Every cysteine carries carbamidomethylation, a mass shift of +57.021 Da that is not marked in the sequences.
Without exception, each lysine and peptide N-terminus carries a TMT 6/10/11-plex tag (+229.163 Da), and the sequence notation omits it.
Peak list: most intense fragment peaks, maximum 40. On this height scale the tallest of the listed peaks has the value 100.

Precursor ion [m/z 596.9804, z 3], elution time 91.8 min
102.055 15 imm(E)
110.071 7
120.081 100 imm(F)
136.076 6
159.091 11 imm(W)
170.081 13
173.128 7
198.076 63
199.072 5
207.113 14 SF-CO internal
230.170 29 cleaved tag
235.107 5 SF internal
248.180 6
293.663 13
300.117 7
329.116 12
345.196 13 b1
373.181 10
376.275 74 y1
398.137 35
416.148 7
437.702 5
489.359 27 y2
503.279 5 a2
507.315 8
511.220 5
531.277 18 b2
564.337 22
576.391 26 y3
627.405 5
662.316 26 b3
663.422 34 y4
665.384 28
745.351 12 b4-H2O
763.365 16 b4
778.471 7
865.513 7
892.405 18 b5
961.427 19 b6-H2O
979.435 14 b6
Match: DWMTESFSSLK
Confidence: 99%
Mods: only the fixed ones; Chemical formula: C75[13C]8H127N15[15N]2O24S; Monoisotopic mass: 1787.9170 Da; Error: +1.3 ppm; Backbone bonds with an ion: 10 of 10; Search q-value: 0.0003; Protein: Apolipoprotein C-III (APOC3, P19035); Protein positions: 61-71; Taxon: Bos taurus; Precursor neutral mass: 1787.919 Da; Order taken from the database: none

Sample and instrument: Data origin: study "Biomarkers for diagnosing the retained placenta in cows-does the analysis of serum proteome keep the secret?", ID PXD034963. Taxonomy: Bos taurus. Sample details: material: serum; time: 12-24 h after calving; mixed groups: retained placenta and physiologic puerperium samples plus pooled internal standard. Protein cleavage by trypsin. The mass spectrometer was Q Exactive.